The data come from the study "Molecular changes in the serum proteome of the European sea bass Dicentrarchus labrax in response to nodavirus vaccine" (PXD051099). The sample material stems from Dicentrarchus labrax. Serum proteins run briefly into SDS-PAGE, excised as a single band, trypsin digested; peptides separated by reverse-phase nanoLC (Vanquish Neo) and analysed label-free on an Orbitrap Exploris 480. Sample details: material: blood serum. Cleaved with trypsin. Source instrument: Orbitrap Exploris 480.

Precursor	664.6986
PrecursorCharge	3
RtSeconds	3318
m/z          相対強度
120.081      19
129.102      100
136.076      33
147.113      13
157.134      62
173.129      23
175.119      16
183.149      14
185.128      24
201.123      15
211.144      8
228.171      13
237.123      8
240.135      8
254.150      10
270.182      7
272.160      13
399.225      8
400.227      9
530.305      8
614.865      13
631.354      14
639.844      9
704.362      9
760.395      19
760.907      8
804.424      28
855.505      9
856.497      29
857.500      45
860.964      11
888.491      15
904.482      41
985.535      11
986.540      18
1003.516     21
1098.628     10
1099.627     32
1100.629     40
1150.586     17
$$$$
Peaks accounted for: 120.081 [imm F]; 157.134 [a2+]; 173.129 [int. LS-CO]; 175.119 [y1+]; 185.128 [b2+]; 201.123 [int. LS]; 254.150 [b3-H2O+]; 272.160 [b3+]; 530.305 [y5+]; 631.354 [y6+]; 639.844 [y11++]; 704.362 [y12++]; 760.395 [y7+]; 760.907 [y13++]; 804.424 [y14++]; 860.964 [y15++]; 888.491 [y8+]; 904.482 [y16++]; 1003.516 [y9+]; 1150.586 [y10+]
Interpretation: ALSLSLEKFN[Deamidated]KETGLANR (99%)
Modified residues: deamidation on N10
Elemental formula: C87H146N24O29
Calculated monoisotopic mass: 1991.0688 Da
Precursor mass error: +2.6 ppm
Share of listed intensity explained: 47%
Bonds covered: 13 of 17
Species: Dicentrarchus labrax
Residues the ladder does not order: A1-L2, G14-N17